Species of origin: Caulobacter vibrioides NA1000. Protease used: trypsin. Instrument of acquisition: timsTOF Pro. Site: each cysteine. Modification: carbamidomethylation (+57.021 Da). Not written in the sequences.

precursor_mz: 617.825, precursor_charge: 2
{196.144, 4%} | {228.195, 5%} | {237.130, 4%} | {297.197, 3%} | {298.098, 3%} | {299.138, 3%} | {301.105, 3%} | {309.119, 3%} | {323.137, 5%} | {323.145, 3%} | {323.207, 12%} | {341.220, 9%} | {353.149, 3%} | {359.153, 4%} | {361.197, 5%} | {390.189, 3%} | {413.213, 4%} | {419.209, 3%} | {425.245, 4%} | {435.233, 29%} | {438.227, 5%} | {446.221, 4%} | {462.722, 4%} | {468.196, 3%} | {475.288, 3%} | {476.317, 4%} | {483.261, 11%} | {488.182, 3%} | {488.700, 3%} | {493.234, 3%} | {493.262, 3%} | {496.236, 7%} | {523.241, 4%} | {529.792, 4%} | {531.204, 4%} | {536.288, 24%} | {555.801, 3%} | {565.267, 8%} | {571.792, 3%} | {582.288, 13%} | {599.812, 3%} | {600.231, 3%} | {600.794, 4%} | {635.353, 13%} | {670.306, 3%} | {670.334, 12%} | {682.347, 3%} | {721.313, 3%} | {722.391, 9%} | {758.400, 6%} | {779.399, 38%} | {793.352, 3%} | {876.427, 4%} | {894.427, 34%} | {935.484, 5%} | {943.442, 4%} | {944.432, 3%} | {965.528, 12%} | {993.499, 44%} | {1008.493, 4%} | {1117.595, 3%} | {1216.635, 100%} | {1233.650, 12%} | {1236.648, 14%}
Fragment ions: 323.207 b3-H2O, 341.220 b3, 359.153 internal-VDGS, 435.233 y3, 438.227 b4-H2O, 496.236 b5-NH3, 536.288 y4, 582.288 b6-H2O, 635.353 y5, 682.347 b7-NH3, 722.391 y6, 779.399 y7, 876.427 y8-H2O, 894.427 y8, 993.499 y9
Sequence: QIVDGSVTPYR (99%)
PTMs: none
Chemical formula: C54H87N15O18
Explained intensity: 43%
Backbone bonds with an ion: 7 of 10
Species: Caulobacter vibrioides
Neutral mass: 1233.635 Da